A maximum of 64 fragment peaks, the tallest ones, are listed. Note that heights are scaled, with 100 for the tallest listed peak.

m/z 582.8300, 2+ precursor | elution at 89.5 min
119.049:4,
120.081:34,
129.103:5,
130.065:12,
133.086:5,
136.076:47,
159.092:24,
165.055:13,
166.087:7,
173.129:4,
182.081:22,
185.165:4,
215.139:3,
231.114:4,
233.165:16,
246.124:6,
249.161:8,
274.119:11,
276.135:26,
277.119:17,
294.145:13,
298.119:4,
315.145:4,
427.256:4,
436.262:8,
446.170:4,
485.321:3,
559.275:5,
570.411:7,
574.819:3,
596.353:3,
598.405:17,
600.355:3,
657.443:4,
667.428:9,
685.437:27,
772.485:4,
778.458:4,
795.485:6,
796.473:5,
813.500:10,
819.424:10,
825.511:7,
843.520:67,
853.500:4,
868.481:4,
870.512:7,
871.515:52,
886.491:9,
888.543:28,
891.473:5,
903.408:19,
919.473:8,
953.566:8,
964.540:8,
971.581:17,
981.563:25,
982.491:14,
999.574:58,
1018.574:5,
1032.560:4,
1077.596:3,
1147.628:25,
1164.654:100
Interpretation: RKLSISWQF
Certainty: secure
Close rivals: none
Calculated mass: 1163.6451 Da
Precursor error: +0.3 ppm
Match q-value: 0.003
Protein's organism: Homo sapiens
Order not fixed by the main ion series: R1-S4
Explained peaks:
119.049:4 [unassigned],
120.081:34 [imm. F],
129.103:5 [unassigned],
130.065:12 [unassigned],
133.086:5 [unassigned],
136.076:47 [unassigned],
159.092:24 [imm. W],
165.055:13 [unassigned],
166.087:7 [y1],
173.129:4 [unassigned],
182.081:22 [unassigned],
185.165:4 [unassigned],
215.139:3 [unassigned],
231.114:4 [unassigned],
233.165:16 [unassigned],
246.124:6 [unassigned],
249.161:8 [unassigned],
274.119:11 [unassigned],
276.135:26 [y2-H2O],
277.119:17 [y2-NH3],
294.145:13 [y2],
298.119:4 [unassigned],
315.145:4 [unassigned],
427.256:4 [b7-H2O++],
436.262:8 [b7++],
446.170:4 [unassigned],
485.321:3 [b4],
559.275:5 [unassigned],
570.411:7 [a5],
574.819:3 [unassigned],
596.353:3 [unassigned],
598.405:17 [b5],
600.355:3 [unassigned],
657.443:4 [a6],
667.428:9 [b6-H2O],
685.437:27 [b6],
772.485:4 [unassigned],
778.458:4 [unassigned],
795.485:6 [unassigned],
796.473:5 [unassigned],
813.500:10 [unassigned],
819.424:10 [unassigned],
825.511:7 [unassigned],
843.520:67 [a7],
853.500:4 [b7-H2O],
868.481:4 [unassigned],
870.512:7 [unassigned],
871.515:52 [b7],
886.491:9 [unassigned],
888.543:28 [unassigned],
891.473:5 [unassigned],
903.408:19 [unassigned],
919.473:8 [unassigned],
953.566:8 [unassigned],
964.540:8 [unassigned],
971.581:17 [a8],
981.563:25 [b8-H2O],
982.491:14 [unassigned],
999.574:58 [b8],
1018.574:5 [unassigned],
1032.560:4 [unassigned],
1077.596:3 [unassigned],
1147.628:25 [unassigned],
1164.654:100 [p]

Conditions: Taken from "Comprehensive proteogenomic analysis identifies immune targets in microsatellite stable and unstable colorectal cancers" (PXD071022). The sample was sourced from Homo sapiens. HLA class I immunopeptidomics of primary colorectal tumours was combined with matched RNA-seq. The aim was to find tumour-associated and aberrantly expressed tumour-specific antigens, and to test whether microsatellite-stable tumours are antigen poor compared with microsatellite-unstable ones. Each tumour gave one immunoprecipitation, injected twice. Sample details: material: primary tumor tissue (colon); clinical group: colorectal adenocarcinoma; extract: HLA class I peptides (W6/32 immunoprecipitation). The analysis was done without digesting the sample with a protease. What were the spectra measured on? Orbitrap Ascend.